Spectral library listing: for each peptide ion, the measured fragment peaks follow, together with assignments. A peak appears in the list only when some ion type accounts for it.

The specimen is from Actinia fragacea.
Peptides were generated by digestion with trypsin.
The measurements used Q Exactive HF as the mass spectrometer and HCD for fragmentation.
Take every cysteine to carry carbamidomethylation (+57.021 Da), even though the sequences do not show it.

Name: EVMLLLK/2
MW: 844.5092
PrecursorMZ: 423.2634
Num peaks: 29
101.11 2 K immonium
102.06 12 a1
104.05 100 M immonium
129.10 36 y1-H2O
130.09 29 y1-NH3
147.11 80 y1
199.18 21 internal LL-CO
201.12 70 a2
203.12 3 internal VM-CO
211.11 12 b2-H2O
217.14 29 internal ML-CO
227.18 28 internal LL
229.12 12 b2
231.12 3 internal VM
242.19 12 y2-H2O
245.13 41 internal ML
260.20 88 y2
309.21 7 y5^2
340.26 5 internal LLL
342.15 42 b3-H2O
344.20 3 internal VML
358.22 41 internal MLL
360.16 3 b3
373.28 78 y3
455.23 13 b4-H2O
471.30 4 internal MLLL
486.37 77 y4
617.41 78 y5
716.47 4 y6
How sure: secure

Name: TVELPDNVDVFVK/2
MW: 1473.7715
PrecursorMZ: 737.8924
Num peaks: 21
120.08 60 F immonium
129.10 8 y1-H2O
147.11 7 y1
173.13 99 a2
201.12 79 b2
246.18 5 y2
327.13 7 internal PDN
330.16 71 b3
393.25 9 y3
426.20 8 internal PDNV
443.25 5 b4
492.31 13 y4
516.77 25 y9^2
541.22 16 internal PDNVD
607.34 7 y5
640.29 10 internal PDNVDV
820.45 12 y7
935.48 8 y8
1032.53 100 y9
1145.61 17 y10
1274.66 19 y11
How sure: secure

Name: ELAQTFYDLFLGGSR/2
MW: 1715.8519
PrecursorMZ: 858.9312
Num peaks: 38
101.07 12 Q immonium
120.08 9 F immonium
136.08 12 Y immonium
175.12 7 y1
200.10 28 internal AQ
212.10 9 internal QT-H2O
215.14 51 a2
221.13 4 internal TF-CO
225.12 12 b2-H2O
229.12 6 internal DL
230.11 5 internal QT
243.13 39 b2
249.12 6 internal TF
262.15 5 y2
283.14 11 internal AQT-H2O
296.16 16 b3-H2O
301.15 10 internal AQT
313.18 14 internal LAQ
314.17 9 b3
319.17 7 y3
376.19 41 y4
424.22 8 b4-H2O
442.23 5 b4
489.27 31 y5
525.26 13 b5-H2O
636.34 37 y6
672.33 5 b6-H2O
693.34 11 y12-H2O^2
749.43 47 y7
864.45 53 y8
1027.51 95 y9
1174.58 84 y10
1257.62 7 y11-H2O
1275.63 100 y11
1385.67 5 y12-H2O
1386.66 13 y12-NH3
1403.69 13 y12
1474.72 21 y13
How sure: secure

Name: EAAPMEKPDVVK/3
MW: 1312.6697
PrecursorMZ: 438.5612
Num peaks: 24
102.05 19 a1
104.05 26 M immonium
129.10 85 y1-H2O
130.09 29 y1-NH3
147.11 69 y1
173.09 17 a2
173.13 13 y3^2
183.08 23 b2-H2O
201.09 11 b2
240.13 17 internal AAP
246.18 13 y2
312.15 15 internal PDV
345.25 13 y3
348.19 100 y9^3
358.14 15 internal PME
398.73 9 y7-H2O^2
411.22 10 internal PDVV
473.25 33 y8^2
486.23 9 internal PMEK
521.78 83 y9^2
557.33 44 y5
685.42 18 y6
814.46 27 y7
945.50 26 y8
How sure: secure

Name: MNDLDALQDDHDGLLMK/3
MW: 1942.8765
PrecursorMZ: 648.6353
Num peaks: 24
101.07 19 Q immonium
104.05 100 M immonium
110.07 13 H immonium
129.10 41 y1-H2O
130.09 24 y1-NH3
147.11 54 y1
229.06 17 b2-NH3
246.09 21 b2
278.15 25 y2
300.16 13 internal LDA
344.09 12 b3-NH3
344.14 16 internal DLD
361.12 31 b3
415.18 9 internal DLDA
561.34 10 y5
642.82 15 y11^2
678.33 12 y12^2
678.84 13 y12^2 isotope
735.84 20 y13^2
813.43 10 y7
928.45 10 y8
1043.48 24 y9
1154.51 14 y10-NH3
1171.54 17 y10
How sure: secure